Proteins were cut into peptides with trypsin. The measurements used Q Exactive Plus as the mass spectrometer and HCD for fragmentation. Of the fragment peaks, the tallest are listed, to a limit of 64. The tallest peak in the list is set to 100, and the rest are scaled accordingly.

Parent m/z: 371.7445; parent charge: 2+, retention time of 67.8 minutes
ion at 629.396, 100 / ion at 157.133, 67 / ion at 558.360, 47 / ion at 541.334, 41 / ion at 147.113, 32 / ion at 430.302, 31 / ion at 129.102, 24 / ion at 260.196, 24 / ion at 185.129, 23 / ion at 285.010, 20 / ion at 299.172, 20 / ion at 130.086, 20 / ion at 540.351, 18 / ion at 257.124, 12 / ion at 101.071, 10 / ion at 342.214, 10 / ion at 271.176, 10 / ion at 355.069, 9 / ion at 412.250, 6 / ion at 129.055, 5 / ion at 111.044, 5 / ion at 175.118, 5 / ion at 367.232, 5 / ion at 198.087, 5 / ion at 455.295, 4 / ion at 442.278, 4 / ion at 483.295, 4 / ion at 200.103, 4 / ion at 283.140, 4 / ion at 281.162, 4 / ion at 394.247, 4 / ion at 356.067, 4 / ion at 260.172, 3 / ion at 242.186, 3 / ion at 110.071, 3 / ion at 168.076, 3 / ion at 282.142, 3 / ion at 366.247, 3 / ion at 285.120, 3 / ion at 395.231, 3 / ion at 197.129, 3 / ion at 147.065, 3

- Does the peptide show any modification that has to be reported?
  Modifications to report: none.

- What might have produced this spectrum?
  1) LAQGLIK, probability 95%

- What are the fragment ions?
  101.07 is imm Q; 129.10 is y1-H2O; 130.09 is y1-NH3; 147.11 is y1; 157.13 is a2; 185.13 is b2; 200.10 is internal AQ; 242.19 is y2-H2O; 257.12 is internal AQG; 260.20 is y2; 299.17 is internal QGL; 430.30 is y4; 455.30 is a5; 483.30 is b5; 541.33 is y5-NH3; 558.36 is y5; 629.40 is y6